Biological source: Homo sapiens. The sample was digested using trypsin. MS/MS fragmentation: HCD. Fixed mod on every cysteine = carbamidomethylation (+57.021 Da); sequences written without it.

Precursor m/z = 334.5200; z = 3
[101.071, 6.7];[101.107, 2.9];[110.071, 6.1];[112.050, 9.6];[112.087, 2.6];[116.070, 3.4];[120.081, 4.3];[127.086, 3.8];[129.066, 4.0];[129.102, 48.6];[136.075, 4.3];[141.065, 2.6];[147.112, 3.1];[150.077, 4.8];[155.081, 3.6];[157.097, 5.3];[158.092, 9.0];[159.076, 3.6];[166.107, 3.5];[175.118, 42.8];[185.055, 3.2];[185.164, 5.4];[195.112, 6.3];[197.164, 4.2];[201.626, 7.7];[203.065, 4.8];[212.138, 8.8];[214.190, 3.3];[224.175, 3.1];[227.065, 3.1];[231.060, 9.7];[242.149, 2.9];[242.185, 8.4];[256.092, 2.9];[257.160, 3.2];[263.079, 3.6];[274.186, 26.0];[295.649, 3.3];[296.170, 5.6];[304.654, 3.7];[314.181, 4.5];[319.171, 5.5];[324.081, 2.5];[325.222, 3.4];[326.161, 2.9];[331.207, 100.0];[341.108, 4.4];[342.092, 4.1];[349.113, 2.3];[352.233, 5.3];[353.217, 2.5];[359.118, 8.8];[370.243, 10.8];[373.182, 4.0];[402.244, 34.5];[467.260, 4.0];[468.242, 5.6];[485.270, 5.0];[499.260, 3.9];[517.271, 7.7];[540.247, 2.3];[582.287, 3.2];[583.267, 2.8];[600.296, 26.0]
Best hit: KIQN(deam)DAGVR (fairly confident)
Molecular formula: C41H72N14O15
Calculated monoisotopic mass: 1000.5302 Da
Intensity explained: 76%
Cleavages seen: 7 of 8
Observed mass: 1000.538 Da
Identified fragments:
[101.071, 6.7] (imm. Q);[101.107, 2.9] (a1);[110.071, 6.1] (?);[112.050, 9.6] (?);[112.087, 2.6] (imm. R-NH3);[116.070, 3.4] (?);[120.081, 4.3] (?);[127.086, 3.8] (?);[129.066, 4.0] (int AG);[129.102, 48.6] (int GV-CO);[136.075, 4.3] (?);[141.065, 2.6] (?);[147.112, 3.1] (?);[150.077, 4.8] (?);[155.081, 3.6] (?);[157.097, 5.3] (int GV);[158.092, 9.0] (y1-NH3);[159.076, 3.6] (?);[166.107, 3.5] (y3 2+);[175.118, 42.8] (y1);[185.055, 3.2] (?);[185.164, 5.4] (?);[195.112, 6.3] (?);[197.164, 4.2] (?);[201.626, 7.7] (y4 2+);[203.065, 4.8] (int N(deam)D-CO);[212.138, 8.8] (?);[214.190, 3.3] (a2);[224.175, 3.1] (b2-H2O);[227.065, 3.1] (?);[231.060, 9.7] (int N(deam)D);[242.149, 2.9] (int IQ);[242.185, 8.4] (b2);[256.092, 2.9] (?);[257.160, 3.2] (y2-NH3);[263.079, 3.6] (?);[274.186, 26.0] (y2);[295.649, 3.3] (?);[296.170, 5.6] (?);[304.654, 3.7] (?);[314.181, 4.5] (y3-NH3);[319.171, 5.5] (?);[324.081, 2.5] (?);[325.222, 3.4] (?);[326.161, 2.9] (?);[331.207, 100.0] (y3);[341.108, 4.4] (?);[342.092, 4.1] (?);[349.113, 2.3] (?);[352.233, 5.3] (b3-H2O);[353.217, 2.5] (b3-NH3);[359.118, 8.8] (int QN(deam)D);[370.243, 10.8] (b3);[373.182, 4.0] (?);[402.244, 34.5] (y4);[467.260, 4.0] (b4-H2O);[468.242, 5.6] (b4-NH3);[485.270, 5.0] (b4);[499.260, 3.9] (y5-H2O);[517.271, 7.7] (y5);[540.247, 2.3] (?);[582.287, 3.2] (b5-H2O);[583.267, 2.8] (b5-NH3);[600.296, 26.0] (b5)